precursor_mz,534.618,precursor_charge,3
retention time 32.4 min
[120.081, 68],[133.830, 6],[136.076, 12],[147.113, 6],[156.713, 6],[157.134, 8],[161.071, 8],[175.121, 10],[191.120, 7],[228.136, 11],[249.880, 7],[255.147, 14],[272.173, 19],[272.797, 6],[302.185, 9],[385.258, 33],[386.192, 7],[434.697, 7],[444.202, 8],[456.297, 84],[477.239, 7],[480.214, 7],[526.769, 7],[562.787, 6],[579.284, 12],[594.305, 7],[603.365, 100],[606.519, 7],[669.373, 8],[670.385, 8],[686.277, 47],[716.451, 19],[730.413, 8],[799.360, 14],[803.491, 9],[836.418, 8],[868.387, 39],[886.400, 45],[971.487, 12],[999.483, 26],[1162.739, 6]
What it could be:
1. SDRPDDLSLFALPR (prob. 99%)
PTMs: none; Elemental formula: C70H112N20O23; Intensity explained: 75%; Backbone bonds with an ion: 8 of 13; Order taken from the database: S1-D6
Labelled peaks: 603.365 y5, 456.297 y4, 120.081 imm. F, 686.277 b6, 886.400 b8, 868.387 b8-18, 385.258 y3, 999.483 b9, 716.451 y6, 272.173 y2, 799.360 b7, 255.147 y2-17, 971.487 a9, 175.121 y1, 803.491 y7, 302.185 y5^2+, 434.697 b8-18^2+

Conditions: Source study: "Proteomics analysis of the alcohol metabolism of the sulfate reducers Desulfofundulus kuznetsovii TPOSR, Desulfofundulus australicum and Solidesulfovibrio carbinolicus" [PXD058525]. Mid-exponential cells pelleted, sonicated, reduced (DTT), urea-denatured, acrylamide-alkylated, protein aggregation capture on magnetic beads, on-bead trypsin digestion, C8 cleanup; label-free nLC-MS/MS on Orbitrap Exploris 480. The sample: material: cells; genotype: wild type; treatment: electron donor: ethanol; dose: 20 mM; medium: sulfate basal medium with cobalt and vitamin B12; time: mid-exponential phase. Peptides were generated by digestion with trypsin. Fragmentation was carried out by HCD, with Orbitrap Exploris 480 as the instrument.